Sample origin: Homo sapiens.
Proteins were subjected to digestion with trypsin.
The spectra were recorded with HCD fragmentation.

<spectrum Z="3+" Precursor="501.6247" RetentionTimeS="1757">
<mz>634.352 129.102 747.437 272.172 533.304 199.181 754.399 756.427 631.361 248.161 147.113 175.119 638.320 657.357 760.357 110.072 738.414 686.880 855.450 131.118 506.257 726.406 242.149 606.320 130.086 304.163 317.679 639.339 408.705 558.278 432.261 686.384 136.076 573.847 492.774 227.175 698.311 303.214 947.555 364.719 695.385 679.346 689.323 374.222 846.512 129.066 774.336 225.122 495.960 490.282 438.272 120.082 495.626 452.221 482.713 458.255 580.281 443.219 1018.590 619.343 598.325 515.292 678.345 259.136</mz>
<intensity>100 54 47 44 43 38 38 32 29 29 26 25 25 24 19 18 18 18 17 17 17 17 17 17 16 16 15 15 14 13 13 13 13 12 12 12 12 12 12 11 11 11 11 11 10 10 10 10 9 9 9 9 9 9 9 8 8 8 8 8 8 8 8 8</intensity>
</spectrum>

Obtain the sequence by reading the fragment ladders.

The precursor's neutral mass is 1501.852 Da, given m/z 501.6247 and charge 3+.

y ions in order from the C-terminus, measured from water plus a proton (19.018):
y1 147.113: +128.095 = K
y2 303.214: +156.101 = R
y3 432.261: +129.047 = E
y4 533.304: +101.043 = T
y5 634.352: +101.048 = T
y6 747.437: +113.085 = L/I
y7 846.512: +99.075 = V
y8 947.555: +101.043 = T
y9 1018.590: +71.035 = A
What remains between the final y ion and the whole peptide (MH+)? 484.27 = a gap, not read here

b ions read from the N-terminal end; the starting point is a proton (1.007):
b2 242.149: +241.142 = a gap that fits L/I + Q (order open)
b? 657.357: +415.208 = a gap, not read here
b? 756.427: +99.070 = V

From b 242.149, y 1018.590 and the neutral mass: 243.13 = a gap that fits D + K, or R + S (order open)

What the steps support is [241.142 Da][243.13 Da]ATVLTTERK; they leave the rest open. Read L as L or I.

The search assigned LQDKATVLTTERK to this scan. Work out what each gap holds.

241.142: LQ, 241.143 by calculation
243.13: DK, 243.122 by calculation
Its calculated mass is 1501.846 Da, and the precursor gives 1501.852.

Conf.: confident
Labelled peaks: 634.352 (y5), 129.102 (y1-H2O), 747.437 (y6), 533.304 (y4), 756.427 (b7), 631.361 (y11++), 147.113 (y1), 657.357 (b6), 738.414 (b7-H2O), 686.880 (y12-NH3++), 242.149 (b2), 130.086 (y1-NH3), 317.679 (y5++), 639.339 (b6-H2O), 432.261 (y3), 686.384 (y12-H2O++), 573.847 (y10++), 303.214 (y2), 947.555 (y8), 695.385 (y12++), 374.222 (y6++), 846.512 (y7), 225.122 (b2-NH3), 495.960 (parent-H2O+++ M+1), 495.626 (parent-H2O+++), 1018.590 (y9), 515.292 (y4-H2O)